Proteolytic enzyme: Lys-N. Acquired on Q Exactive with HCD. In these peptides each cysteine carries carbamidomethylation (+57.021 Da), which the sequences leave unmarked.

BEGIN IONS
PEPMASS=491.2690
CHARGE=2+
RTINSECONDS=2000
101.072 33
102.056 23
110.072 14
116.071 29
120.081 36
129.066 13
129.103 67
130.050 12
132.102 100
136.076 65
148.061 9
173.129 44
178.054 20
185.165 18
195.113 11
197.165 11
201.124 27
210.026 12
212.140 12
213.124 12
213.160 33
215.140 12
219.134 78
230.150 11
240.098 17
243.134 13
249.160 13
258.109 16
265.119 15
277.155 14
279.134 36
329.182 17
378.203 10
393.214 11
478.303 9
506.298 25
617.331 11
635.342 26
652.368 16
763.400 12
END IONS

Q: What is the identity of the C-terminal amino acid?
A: Leucine or isoleucine (L/I).

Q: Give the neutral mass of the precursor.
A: 980.523 Da = 2 × (m/z − 1.00728).

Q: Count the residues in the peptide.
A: Residue count: 8.

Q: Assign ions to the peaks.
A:
  101.072 imm(Q)
  102.056 imm(E)
  132.102 y1+
  136.076 imm(Y)
  201.124 y2-H2O+
  212.140 b2-H2O+
  213.124 b2-NH3+
  215.140 LE-CO internal
  219.134 y2+
  230.150 b2+
  240.098 EQ-H2O internal
  243.134 LE internal
  249.160 YL-CO internal
  258.109 EQ internal
  265.119 TY internal
  277.155 YL internal
  329.182 y3-H2O+
  378.203 TYL internal
  393.214 b3+
  478.303 a4+
  506.298 b4+
  617.331 b5-H2O+
  635.342 b5+
  763.400 b6+

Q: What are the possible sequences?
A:
1) KTYLEQSL (secure)